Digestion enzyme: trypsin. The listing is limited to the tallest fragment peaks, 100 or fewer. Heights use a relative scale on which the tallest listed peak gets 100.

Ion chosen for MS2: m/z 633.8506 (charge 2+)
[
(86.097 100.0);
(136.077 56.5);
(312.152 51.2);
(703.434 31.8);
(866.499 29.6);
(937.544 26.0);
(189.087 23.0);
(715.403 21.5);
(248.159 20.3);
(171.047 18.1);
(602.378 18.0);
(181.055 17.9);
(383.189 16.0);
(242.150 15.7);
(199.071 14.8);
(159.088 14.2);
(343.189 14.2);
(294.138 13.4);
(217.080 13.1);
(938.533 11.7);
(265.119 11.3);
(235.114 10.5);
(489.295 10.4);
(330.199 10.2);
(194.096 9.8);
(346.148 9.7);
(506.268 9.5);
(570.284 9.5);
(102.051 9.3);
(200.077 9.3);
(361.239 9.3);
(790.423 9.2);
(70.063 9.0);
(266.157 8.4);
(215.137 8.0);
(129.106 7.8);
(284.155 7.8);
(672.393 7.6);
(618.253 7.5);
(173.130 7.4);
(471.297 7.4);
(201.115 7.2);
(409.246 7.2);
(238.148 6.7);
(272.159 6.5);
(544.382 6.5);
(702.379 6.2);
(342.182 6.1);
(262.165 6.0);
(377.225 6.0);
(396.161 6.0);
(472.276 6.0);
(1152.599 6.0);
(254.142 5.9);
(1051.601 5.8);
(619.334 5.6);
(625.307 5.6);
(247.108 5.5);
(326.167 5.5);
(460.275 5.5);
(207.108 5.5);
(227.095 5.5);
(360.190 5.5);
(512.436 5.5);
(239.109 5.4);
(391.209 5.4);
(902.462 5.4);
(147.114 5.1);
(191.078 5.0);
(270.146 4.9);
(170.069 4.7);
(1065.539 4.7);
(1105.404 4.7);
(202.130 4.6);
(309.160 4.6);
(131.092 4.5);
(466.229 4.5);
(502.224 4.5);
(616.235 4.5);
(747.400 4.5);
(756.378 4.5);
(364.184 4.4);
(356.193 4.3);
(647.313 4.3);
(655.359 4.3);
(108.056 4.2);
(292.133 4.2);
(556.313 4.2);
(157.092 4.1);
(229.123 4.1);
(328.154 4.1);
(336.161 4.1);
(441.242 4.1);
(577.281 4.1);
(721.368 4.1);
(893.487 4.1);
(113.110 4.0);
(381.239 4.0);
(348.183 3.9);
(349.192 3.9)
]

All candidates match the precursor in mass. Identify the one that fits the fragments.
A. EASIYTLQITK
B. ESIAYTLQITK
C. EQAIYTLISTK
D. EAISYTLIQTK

Best fit: B

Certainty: 99%
Peaks accounted for:
- 86.097: Imm-L/I
- 102.051: a1
- 136.077: Imm-Y
- 147.114: y1
- 189.087: a2
- 199.071: b2-H2O
- 215.137: int. TL
- 217.080: b2
- 242.150: int. LQ
- 247.108: int. YT-H2O
- 248.159: y2
- 265.119: int. YT
- 272.159: int. SIA
- 312.152: b3-H2O
- 361.239: y3
- 383.189: b4-H2O
- 460.275: y8-H2O²⁺
- 471.297: y4-H2O
- 472.276: y4-NH3
- 489.295: y4
- 602.378: y5
- 647.313: b6-H2O
- 703.434: y6
- 866.499: y7
- 937.544: y8
- 938.533: y8+i